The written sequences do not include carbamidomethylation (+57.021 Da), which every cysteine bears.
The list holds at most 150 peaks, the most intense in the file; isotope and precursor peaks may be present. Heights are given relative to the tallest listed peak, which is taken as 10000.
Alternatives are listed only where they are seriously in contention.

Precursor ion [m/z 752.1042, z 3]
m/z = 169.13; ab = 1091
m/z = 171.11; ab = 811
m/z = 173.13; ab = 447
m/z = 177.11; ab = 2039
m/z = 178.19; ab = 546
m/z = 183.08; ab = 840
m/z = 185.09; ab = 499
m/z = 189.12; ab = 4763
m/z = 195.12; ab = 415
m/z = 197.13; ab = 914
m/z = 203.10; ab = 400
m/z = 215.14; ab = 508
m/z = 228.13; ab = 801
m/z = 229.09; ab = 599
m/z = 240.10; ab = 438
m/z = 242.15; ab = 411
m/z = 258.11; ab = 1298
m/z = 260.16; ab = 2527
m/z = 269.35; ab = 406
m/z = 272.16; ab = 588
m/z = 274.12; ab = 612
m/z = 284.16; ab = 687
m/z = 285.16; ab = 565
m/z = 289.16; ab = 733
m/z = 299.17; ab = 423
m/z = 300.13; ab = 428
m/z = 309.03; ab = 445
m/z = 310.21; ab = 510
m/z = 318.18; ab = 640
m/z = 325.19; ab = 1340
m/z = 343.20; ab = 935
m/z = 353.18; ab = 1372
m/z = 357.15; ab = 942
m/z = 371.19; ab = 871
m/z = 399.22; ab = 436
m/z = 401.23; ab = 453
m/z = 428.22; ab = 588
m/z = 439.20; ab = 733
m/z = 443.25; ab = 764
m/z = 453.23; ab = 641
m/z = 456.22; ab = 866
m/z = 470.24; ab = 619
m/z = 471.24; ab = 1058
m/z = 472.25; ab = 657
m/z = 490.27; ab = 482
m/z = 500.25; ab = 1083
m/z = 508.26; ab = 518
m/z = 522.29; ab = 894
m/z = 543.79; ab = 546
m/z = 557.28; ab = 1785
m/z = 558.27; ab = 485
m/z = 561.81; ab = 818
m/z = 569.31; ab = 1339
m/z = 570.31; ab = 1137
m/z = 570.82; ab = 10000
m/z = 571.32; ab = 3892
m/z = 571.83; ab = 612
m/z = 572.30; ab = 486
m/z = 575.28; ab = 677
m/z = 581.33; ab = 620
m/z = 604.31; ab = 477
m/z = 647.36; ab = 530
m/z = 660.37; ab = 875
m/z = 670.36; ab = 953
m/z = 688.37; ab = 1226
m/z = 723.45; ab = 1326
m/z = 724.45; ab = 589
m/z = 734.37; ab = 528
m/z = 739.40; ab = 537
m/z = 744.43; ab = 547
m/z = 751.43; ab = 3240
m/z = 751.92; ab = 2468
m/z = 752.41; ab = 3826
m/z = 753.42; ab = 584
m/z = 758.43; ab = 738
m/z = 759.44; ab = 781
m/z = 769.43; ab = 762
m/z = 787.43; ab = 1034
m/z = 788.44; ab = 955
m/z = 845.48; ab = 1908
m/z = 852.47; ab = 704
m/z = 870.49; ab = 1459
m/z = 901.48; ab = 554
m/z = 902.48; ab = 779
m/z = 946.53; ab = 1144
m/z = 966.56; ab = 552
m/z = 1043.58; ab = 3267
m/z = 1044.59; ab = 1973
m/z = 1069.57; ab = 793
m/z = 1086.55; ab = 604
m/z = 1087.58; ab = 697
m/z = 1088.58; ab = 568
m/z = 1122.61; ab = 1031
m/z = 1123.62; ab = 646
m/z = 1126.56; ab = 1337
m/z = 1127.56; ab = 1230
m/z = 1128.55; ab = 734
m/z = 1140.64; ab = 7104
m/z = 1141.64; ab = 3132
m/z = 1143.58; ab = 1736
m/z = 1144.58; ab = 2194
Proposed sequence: TTTLSILTGLLPPTSGTVLVGGR - 90%
PTMs: none | Formula: C100H176N26O32 | Precursor error: -1.6 ppm | Share of listed intensity explained: 34% | Bonds covered: 6 of 22 | Species: Homo sapiens | Residues the ladder does not order: T3-L11, S15-V20, G21-R23
Identified fragments:
570.82: y12²⁺
1140.64: y12
571.32: y12²⁺ 13C
1043.58: y11
1141.64: y12 13C
1044.59: y11 13C
845.48: y9
870.49: b9-H2O
946.53: y10
1122.61: y12-H2O
522.29: y11²⁺
561.81: y12-H2O²⁺
289.16: y3
1123.62: y12-H2O 13C
571.83: y12²⁺ 13C2
185.09: b2-H2O
399.22: b4-H2O
203.10: b2

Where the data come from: Material from Homo sapiens was analysed. Conditions of this sample: material: retinal pigment epithelium, organelle-enriched fraction; clinical group: early AMD (Minnesota Grading System stage 2). The digest was prepared with trypsin. The instrument in this experiment was Orbitrap Fusion Lumos.